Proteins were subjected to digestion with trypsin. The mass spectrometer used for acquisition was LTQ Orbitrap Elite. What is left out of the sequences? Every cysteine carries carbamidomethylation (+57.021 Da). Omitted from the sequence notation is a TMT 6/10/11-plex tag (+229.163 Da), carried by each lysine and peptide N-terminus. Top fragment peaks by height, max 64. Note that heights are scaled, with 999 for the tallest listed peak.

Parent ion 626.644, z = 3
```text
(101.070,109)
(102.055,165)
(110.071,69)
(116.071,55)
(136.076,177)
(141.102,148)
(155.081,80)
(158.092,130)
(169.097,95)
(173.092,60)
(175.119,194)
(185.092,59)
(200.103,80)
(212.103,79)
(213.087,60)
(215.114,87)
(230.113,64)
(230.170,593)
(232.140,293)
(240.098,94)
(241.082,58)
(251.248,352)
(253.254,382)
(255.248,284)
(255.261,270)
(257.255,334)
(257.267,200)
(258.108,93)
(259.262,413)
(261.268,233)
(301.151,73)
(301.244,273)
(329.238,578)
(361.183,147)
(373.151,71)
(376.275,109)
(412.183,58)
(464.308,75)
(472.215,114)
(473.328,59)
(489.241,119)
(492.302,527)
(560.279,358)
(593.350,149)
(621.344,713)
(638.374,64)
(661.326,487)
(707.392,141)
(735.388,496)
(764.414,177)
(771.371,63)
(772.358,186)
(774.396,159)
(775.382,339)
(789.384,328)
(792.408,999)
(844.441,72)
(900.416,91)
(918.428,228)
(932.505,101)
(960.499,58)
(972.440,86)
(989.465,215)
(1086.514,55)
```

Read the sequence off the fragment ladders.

The neutral mass calculated from the precursor m/z 626.644 and charge 3+ is 1876.910 Da.

y series, C-terminal residue first, counted from water plus a proton (19.018):
y1 175.119: +156.101 = R
y2 232.140: +57.021 = G
y3 361.183: +129.043 = E
y4 489.241: +128.058 = Q
y5 560.279: +71.038 = A
y6 661.326: +101.047 = T
y7 789.384: +128.058 = Q
y8 918.428: +129.044 = E
y9 989.465: +71.037 = A
y10 1086.514: +97.049 = P
The whole peptide (MH+) lies 791.40 above the last y ion, matching a gap (residues unknown)

Start at 1.007 (a proton) and follow the b series from the N-terminus:
b1 329.238: +328.231 = V with the terminal +229.16
b2 492.302: +163.064 = Y
b3 621.344: +129.042 = E
b4 735.388: +114.044 = N
b5 792.408: +57.020 = G
b7 960.499: +168.091 = tentatively A + P, order unknown

The matched peptide is VYENGPAEQTAQEGR, calculated mass 1876.912 Da.

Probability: 0.99
Peak labels: {"b5": 792.408, "b3": 621.344, "intact tag": 230.170, "b1": 329.238, "b2": 492.302, "b4": 735.388, "y6": 661.326, "y5": 560.279, "b5-NH3": 775.382, "y7": 789.384, "y2": 232.140, "a1": 301.244, "y8": 918.428, "y9": 989.465, "y1": 175.119, "y7-NH3": 772.358, "Y immonium": 136.076, "a5": 764.414, "E immonium": 102.055, "b5-H2O": 774.396, "a3": 593.350, "int PA-CO": 141.102, "y3": 361.183, "a4": 707.392, "y1-NH3": 158.092, "y4": 489.241, "y4-NH3": 472.215, "Q immonium": 101.070, "a7": 932.505, "int PA": 169.097, "int EQ-H2O": 240.098, "int EQ": 258.108, "y8-H2O": 900.416, "y2-NH3": 215.114, "y9-NH3": 972.440, "int GP": 155.081, "int AQ": 200.103, "int QT-H2O": 212.103, "a2": 464.308, "int QTA": 301.151, "int QT": 230.113, "y7-H2O": 771.371, "int TA": 173.092, "b7": 960.499, "y10": 1086.514}